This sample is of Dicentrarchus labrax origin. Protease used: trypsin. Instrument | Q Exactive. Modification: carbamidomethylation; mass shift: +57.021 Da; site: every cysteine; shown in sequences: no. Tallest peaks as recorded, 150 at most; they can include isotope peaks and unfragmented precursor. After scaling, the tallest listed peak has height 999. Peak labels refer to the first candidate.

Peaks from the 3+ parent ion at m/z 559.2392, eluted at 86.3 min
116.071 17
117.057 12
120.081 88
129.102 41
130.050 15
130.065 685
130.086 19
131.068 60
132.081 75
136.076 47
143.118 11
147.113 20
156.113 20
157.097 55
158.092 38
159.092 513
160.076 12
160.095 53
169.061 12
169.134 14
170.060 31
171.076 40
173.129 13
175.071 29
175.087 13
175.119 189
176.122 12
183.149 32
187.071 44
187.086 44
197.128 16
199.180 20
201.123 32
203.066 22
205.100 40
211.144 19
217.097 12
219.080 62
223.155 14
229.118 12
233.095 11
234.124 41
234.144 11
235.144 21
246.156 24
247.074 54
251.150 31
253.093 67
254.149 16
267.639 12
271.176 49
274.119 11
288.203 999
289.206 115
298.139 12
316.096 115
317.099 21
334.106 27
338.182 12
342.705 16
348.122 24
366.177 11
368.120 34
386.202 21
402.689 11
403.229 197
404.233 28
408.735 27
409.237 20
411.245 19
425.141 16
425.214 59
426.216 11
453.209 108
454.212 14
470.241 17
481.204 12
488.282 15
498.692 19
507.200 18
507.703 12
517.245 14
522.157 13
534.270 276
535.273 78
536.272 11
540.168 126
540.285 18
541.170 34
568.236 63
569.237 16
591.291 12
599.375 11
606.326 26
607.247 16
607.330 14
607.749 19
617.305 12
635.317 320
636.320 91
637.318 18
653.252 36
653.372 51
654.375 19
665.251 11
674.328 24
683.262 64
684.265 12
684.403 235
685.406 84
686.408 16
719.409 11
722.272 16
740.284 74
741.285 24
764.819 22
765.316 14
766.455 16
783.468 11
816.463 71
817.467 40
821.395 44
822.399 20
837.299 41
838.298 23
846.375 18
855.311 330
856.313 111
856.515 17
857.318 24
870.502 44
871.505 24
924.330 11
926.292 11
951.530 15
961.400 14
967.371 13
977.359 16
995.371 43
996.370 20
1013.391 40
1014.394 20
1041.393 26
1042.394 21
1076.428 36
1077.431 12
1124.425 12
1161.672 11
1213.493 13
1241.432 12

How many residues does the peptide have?
It has 14 residues.

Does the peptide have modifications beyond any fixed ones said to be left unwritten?
No reportable modification.

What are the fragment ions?
175.119	y1
288.203	y2
403.229	y3
534.270	y4
267.639	y4^2+
635.317	y5
821.395	y6
203.066	b2
453.209	b4
568.236	b5
683.262	b6
740.284	b7
855.311	b8
1041.393	b9
158.092	y1-17
271.176	y2-17
386.202	y3-17
517.245	y4-17
617.305	y5-18
402.689	y6-17^2+
298.139	b3-18
665.251	b6-18
722.272	b7-18
837.299	b8-18
1124.425	b10-18
175.071	a2
425.214	a4
1013.391	a9
173.129	int(SL-28)
201.123	int(SL)
205.100	int(TM-28)
219.080	int(MD-28)
223.155	int(LH-28)
229.118	int(DI)
233.095	int(TM)
247.074	int(MD)
251.150	int(LH)
253.093	int(HD)
338.182	int(SLH)
348.122	int(TMD)
366.177	int(LHD)
368.120	int(HDD)
425.141	int(HDDG)
481.204	int(LHDD)
159.092	immonium W
160.095	immonium W iso1
176.122	y1 iso1
289.206	y2 iso1
404.233	y3 iso1
426.216	a4 iso1
454.212	b4 iso1
535.273	y4 iso1
536.272	y4 iso2
569.237	b5 iso1
636.320	y5 iso1
637.318	y5 iso2
684.265	b6 iso1
741.285	b7 iso1
822.399	y6 iso1
838.298	b8-18 iso1
856.313	b8 iso1
857.318	b8 iso2
1014.394	a9 iso1
1042.394	b9 iso1

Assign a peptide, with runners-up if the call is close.
DSLHDDGDWTMDIR
Assignment confidence: high, 99%

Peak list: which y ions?
y1, y2, y3, y4, y5 and y6.

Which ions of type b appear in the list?
b2, b4, b5, b6, b7, b8 and b9.